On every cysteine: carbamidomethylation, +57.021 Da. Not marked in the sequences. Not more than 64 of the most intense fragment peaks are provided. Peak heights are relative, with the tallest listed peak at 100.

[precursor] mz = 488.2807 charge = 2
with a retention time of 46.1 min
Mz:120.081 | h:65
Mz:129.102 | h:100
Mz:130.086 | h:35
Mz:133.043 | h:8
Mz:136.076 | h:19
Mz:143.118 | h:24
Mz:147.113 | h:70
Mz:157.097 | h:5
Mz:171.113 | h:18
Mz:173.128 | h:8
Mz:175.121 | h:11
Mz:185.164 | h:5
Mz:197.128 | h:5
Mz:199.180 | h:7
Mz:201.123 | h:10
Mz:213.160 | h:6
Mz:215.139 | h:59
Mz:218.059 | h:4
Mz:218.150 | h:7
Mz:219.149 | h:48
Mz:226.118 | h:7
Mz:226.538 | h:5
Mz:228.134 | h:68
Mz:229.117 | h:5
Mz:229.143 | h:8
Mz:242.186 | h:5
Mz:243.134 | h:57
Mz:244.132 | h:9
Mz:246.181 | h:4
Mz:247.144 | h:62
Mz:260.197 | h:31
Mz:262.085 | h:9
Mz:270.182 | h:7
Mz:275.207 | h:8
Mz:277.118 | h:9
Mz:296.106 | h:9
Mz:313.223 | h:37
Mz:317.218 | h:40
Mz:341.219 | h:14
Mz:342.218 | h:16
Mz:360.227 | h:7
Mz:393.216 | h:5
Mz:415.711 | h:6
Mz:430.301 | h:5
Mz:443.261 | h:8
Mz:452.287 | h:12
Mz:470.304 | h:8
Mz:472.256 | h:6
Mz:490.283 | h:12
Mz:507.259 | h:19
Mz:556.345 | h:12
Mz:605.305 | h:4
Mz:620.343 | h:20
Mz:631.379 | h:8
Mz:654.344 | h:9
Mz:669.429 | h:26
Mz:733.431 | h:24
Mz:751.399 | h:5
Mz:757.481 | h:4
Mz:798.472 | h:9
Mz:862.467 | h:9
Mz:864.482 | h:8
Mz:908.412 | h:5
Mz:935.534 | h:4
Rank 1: LEIINM[+15.9949]VK
Estimated probability: 0.99
Modifications: oxidation on M6
Chemical formula: C43H78N10O13S
Calculated mass: 974.5471 Da
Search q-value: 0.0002
Protein match: NADH:ubiquinone oxidoreductase, NADH-binding (51 kD) subunit (Ferpe_0861, H9UBT2)
Protein's organism: Fervidobacterium pennivorans
Measured neutral mass: 974.547 Da
Residues whose order the peaks leave open: none
Identified fragments: 147.113 (y1), 246.181 (y2), 393.216 (y3), 507.259 (y4), 620.343 (y5), 733.431 (y6), 862.467 (y7), 243.134 (b2), 129.102 (y1-18), 130.086 (y1-17), 443.261 (y4-64), 556.345 (y5-64), 669.429 (y6-64), 798.472 (y7-64), 215.139 (a2), 341.219 (int IIN)

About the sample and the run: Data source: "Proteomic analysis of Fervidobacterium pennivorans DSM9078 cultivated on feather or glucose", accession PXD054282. The sample material stems from Fervidobacterium pennivorans DSM 9078. The peptides result from digestion with trypsin. MS used: Orbitrap Exploris 480.